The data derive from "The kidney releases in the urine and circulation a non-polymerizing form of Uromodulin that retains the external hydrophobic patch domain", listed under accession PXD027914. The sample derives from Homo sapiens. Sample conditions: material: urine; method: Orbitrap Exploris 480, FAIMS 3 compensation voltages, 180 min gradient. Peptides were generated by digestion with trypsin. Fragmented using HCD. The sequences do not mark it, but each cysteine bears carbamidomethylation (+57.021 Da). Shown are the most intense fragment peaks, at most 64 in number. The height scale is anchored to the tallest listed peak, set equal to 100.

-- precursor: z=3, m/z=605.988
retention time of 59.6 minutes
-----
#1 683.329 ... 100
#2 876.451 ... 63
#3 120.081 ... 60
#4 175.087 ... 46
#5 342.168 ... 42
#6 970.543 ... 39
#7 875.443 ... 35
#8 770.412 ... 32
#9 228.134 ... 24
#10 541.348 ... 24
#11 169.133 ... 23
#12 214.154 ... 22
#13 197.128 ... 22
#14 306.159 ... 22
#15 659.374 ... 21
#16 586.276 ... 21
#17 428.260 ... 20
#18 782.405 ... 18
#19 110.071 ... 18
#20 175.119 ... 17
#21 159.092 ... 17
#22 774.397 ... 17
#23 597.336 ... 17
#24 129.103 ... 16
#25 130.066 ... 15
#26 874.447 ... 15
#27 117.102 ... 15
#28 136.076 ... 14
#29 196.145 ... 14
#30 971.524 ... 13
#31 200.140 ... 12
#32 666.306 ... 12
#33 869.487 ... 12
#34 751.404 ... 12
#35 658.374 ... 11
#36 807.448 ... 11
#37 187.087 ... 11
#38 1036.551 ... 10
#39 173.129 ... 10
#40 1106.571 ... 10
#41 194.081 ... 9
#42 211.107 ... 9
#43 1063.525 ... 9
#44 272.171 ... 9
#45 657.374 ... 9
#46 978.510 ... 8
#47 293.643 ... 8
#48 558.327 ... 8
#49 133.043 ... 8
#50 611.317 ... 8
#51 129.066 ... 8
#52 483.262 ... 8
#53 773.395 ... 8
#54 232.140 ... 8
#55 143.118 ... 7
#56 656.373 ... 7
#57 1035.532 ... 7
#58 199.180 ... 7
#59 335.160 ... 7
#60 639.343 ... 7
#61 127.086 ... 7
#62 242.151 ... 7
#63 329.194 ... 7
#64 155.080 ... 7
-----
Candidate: VQPSVGAAAGPVVPPCPGR
Chance of being right: 99%
Alternative assignments: nothing close
Mods: only the fixed ones | Calculated monoisotopic mass: 1814.9461 Da | Matched intensity: 28% | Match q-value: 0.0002 | From protein: Alpha-2-HS-glycoprotein (AHSG, P02765) | Position in protein: 343-361 | Observed mass: 1814.942 Da | Termini: one end was not made by the enzyme | Order not shown by the fragments: V1-Q2, P3-A7, P11-V12, P15-C16
Ion assignments: 133.043 [C(cam) immonium] | 175.119 [y1] | 200.140 [a2] | 211.107 [b2-NH3] | 228.134 [b2] | 232.140 [y2] | 293.643 [y5^2] | 329.194 [y3] | 342.168 [y6^2] | 586.276 [y5] | 639.343 [b7] | 666.306 [y6-NH3] | 683.329 [y6] | 782.405 [y7] | 978.510 [y9] | 1035.532 [y10] | 1106.571 [y11]